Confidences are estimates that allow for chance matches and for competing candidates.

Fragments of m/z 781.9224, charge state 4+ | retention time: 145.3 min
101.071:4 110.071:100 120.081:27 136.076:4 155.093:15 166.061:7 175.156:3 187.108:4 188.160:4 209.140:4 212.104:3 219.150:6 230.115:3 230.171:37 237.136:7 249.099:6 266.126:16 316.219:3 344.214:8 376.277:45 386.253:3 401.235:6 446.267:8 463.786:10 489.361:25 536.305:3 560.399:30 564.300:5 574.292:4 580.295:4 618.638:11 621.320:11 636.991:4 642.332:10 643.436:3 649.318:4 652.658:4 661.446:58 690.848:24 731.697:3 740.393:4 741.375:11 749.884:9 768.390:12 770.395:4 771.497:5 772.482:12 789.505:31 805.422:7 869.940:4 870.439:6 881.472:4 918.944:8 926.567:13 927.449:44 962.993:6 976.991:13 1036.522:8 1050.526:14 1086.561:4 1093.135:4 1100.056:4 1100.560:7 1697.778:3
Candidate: NGYGFINRNDTK[+229.1629]EDVFVHQTAIK[+229.1629], 0.99
Modifications: a TMT 6/10/11-plex tag on K12 and a TMT 6/10/11-plex tag on K23 | Elemental formula: C134[13C]8H220N36[15N]2O41 | Monoisotopic mass: 3123.6507 Da | Precursor mass error: +3.1 ppm | Backbone bonds with an ion: 11 of 22 | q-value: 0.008 | Neutral mass: 3123.660 Da | Residues whose order the peaks leave open: N1-K12
Explained peaks: Q immonium (101.071) | H immonium (110.071) | F immonium (120.081) | Y immonium (136.076) | internal VH-CO (209.140) | internal QT-H2O (212.104) | internal QT (230.115) | cleaved tag (230.171) | internal VH (237.136) | internal HQ (266.126) | y1 (376.277) | y5-H2O^2 (386.253) | y6^2 (463.786) | y2 (489.361) | y3 (560.399) | b13^3 (580.295) | b14^3 (618.638) | y4-H2O (643.436) | y4 (661.446) | y5-H2O (771.497) | y5-NH3 (772.482) | y5 (789.505) | b12^2 (805.422) | b13^2 (869.940) | b13^2 isotope (870.439) | b14-NH3^2 (918.944) | y6 (926.567) | b14^2 (927.449) | b15^2 (976.991) | b16^2 (1050.526) | b17^2 (1100.056) | b17^2 isotope (1100.560)

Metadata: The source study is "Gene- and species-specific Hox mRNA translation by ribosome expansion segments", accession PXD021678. Sample source (organism): Mus musculus. Sample conditions: strain: C3H/10T1/2; material: cell lysate; extract: 4xS1m aptamer RNA pulldown, RNase A eluate. The protein sample was treated with trypsin for digestion. Instrument: LTQ Orbitrap Elite (fragmentation by HCD).